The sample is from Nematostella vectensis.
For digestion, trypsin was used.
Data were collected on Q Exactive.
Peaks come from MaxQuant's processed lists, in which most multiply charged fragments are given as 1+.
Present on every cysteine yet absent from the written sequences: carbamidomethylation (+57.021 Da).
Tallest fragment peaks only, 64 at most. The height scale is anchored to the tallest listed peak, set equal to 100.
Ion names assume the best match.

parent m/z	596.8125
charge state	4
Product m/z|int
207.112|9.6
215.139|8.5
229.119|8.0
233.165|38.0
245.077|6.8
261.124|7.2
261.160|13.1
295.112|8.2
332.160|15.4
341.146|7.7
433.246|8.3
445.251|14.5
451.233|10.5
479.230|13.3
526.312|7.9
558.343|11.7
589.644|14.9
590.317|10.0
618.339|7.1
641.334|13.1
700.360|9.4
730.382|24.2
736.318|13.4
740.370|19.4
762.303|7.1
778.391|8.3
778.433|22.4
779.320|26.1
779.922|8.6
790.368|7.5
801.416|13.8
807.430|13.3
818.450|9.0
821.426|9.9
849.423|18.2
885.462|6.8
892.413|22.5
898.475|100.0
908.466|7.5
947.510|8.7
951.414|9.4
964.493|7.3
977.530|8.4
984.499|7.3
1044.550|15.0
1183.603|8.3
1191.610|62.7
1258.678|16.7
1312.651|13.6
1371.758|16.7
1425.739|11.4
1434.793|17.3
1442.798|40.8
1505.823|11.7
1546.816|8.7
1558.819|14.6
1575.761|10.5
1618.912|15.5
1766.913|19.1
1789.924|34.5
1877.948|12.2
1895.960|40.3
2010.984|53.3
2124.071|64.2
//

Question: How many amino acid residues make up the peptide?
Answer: It has 20 residues.

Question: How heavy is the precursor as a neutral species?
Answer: Multiplying (m/z − 1.00728) by 4 gives a neutral mass of 2383.221 Da.

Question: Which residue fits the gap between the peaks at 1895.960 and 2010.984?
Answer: A difference of 115.024 is observed; it matches aspartate (D), residue mass 115.027.

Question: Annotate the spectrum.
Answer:
207.11 → y(3)(2+) +HTR
526.31 → y(4) +I
641.33 → y(5) +D
778.39 → y(6) +H
849.42 → y(7) +A
1546.82 → y(13)
1766.91 → y(15) +GY
589.64 → y(15)(3+)
1895.96 → y(16) +E
2010.98 → y(17) +D
2124.07 → y(18) +L
261.16 → b(2) +FL
1044.55 → y(9)-NH3
1877.95 → y(16)-H2O
233.17 → a(2)

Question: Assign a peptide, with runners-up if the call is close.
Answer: FLLDEGYEDKIVIAHDIHTR
How sure: 99%
Lower-ranked matches: -